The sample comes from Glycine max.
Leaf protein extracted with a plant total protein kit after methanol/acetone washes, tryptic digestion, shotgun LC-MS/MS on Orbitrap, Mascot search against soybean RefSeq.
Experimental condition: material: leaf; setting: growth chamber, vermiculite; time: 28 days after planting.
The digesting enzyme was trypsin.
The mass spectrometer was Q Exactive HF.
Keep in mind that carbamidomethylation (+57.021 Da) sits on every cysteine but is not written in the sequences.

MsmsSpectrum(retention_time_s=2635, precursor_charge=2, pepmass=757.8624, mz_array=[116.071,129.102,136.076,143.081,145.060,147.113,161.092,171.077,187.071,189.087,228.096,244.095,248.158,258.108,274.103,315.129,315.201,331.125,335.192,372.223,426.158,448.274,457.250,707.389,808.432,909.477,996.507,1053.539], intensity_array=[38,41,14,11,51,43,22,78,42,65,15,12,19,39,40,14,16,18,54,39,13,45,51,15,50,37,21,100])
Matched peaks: 147.113: y1 | 248.158: y2 | 335.192: y3 | 448.274: y4 | 707.389: y7 | 808.432: y8 | 909.477: y9 | 996.507: y10 | 1053.539: y11 | 189.087: b2 | 129.102: y1-H2O | 171.077: b2-H2O | 258.108: b3-H2O | 315.129: b4-H2O | 161.092: a2 | 145.060: SG internal | 187.071: GE internal | 274.103: SGE internal | 331.125: SGEG internal
Rank 1: STSGEGSTTSTALSTK [secure]
PTMs: none | Elemental formula: C59H103N17O29 | Mass error: -0.3 ppm | Share of listed intensity explained: 79% | From protein: Ubiquitin receptor RAD23 (LOC100814162, I1NFH7) | Location: 79-94 | Order taken from the database: S1-T2, S3-E5, S10-A12